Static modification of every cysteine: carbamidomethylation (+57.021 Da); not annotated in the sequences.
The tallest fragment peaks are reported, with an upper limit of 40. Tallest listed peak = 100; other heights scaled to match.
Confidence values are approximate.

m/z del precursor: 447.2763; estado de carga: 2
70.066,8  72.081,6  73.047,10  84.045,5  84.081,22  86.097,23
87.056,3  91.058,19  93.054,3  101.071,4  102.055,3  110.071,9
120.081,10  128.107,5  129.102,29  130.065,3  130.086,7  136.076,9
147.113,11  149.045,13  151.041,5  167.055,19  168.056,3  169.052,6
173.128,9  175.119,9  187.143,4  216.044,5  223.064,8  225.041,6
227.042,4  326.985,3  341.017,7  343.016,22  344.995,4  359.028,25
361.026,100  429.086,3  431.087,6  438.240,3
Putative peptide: KFLTLGSK (0.60)
Measured neutral mass: 892.538 Da
Fragment annotation:
- 129.102: y_1-H2O
- 86.097: immonium L/I
- 84.081: immonium K-NH3
- 147.113: y_1
- 120.081: immonium F
- 130.086: y_1-NH3

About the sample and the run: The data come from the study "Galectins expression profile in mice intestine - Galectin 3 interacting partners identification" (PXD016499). Material from Mus musculus was analysed. Conditions of this sample: strain: C57BL/6; material: jejunum enterocytes. Proteins were cut into peptides with trypsin. Fragment ions were generated by HCD.